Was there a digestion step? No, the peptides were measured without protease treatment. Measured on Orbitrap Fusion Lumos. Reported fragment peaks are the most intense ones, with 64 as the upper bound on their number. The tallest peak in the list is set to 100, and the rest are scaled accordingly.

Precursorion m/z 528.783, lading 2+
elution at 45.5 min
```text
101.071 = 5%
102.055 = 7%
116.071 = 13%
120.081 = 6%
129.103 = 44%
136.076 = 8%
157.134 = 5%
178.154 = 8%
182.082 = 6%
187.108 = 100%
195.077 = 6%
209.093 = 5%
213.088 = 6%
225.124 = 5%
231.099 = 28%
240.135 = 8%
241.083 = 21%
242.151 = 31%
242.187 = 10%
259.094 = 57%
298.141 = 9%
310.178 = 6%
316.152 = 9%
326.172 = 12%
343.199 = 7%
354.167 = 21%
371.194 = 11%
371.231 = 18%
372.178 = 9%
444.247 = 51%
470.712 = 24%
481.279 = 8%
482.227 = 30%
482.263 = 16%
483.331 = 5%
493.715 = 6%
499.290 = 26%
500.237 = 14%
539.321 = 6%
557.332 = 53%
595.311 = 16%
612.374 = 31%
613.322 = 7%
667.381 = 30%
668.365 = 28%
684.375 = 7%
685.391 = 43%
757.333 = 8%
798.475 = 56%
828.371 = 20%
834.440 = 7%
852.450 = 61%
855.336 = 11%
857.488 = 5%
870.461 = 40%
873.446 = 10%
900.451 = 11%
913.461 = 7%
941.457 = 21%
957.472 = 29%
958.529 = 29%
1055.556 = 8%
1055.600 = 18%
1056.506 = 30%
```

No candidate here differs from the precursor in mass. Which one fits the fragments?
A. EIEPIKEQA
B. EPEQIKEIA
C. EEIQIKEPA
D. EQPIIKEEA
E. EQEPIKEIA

Pick C, EEIQIKEPA. Matched b and y ions per candidate: 3 for A, 0 for B, 12 for C, 0 for D and 0 for E.

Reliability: high
Identified fragments:
| m/z | ion |
|---|---|
| 101.071 | Imm-Q |
| 102.055 | a1 |
| 187.108 | y2 |
| 231.099 | a2 |
| 241.083 | b2-H2O |
| 242.151 | internal IQ |
| 242.187 | internal IK |
| 259.094 | b2 |
| 298.141 | y3-H2O |
| 316.152 | y3 |
| 343.199 | y6++ |
| 354.167 | b3-H2O |
| 371.194 | internal EIQ |
| 371.231 | internal IKE |
| 372.178 | b3 |
| 444.247 | y4 |
| 482.227 | b4-H2O |
| 483.331 | internal IQIK |
| 499.290 | internal QIKE |
| 500.237 | b4 |
| 539.321 | y5-H2O |
| 557.332 | y5 |
| 595.311 | b5-H2O |
| 613.322 | b5 |
| 667.381 | y6-H2O |
| 668.365 | y6-NH3 |
| 685.391 | y6 |
| 798.475 | y7 |
| 852.450 | b7-H2O |
| 870.461 | b7 |